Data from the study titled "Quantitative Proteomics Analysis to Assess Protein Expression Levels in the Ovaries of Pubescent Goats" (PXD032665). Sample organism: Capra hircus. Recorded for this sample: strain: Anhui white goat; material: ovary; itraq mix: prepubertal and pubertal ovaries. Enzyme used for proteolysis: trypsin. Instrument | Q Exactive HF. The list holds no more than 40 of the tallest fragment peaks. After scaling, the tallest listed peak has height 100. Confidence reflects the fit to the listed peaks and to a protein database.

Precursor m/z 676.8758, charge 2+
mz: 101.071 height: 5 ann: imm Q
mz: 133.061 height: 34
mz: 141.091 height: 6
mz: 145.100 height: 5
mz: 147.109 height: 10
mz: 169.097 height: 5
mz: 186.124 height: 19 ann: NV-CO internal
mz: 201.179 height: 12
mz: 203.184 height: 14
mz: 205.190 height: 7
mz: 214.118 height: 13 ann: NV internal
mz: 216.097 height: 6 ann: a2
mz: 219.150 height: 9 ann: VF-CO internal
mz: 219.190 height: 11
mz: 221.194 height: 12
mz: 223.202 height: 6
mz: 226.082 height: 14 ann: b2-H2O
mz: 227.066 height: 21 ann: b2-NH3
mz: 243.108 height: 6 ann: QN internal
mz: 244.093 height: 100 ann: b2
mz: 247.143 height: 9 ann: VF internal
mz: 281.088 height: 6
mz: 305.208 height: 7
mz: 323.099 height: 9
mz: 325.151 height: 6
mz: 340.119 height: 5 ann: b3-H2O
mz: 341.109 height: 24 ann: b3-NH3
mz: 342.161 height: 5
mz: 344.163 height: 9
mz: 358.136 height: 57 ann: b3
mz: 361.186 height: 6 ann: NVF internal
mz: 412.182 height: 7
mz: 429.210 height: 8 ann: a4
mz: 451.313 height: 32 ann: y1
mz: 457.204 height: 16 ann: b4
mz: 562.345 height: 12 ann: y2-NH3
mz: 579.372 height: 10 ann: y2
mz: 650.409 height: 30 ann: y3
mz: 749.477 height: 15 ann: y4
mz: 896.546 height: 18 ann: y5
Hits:
1. DQNVFVAQK[iTRAQ8plex], 99%
Chemical formula: C53[13C]7H97N16[15N]O18; Monoisotopic mass: 1351.7403 Da; Precursor mass error: -2.4 ppm; Bonds covered: 7 of 8; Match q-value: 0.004; Precursor neutral mass: 1351.737 Da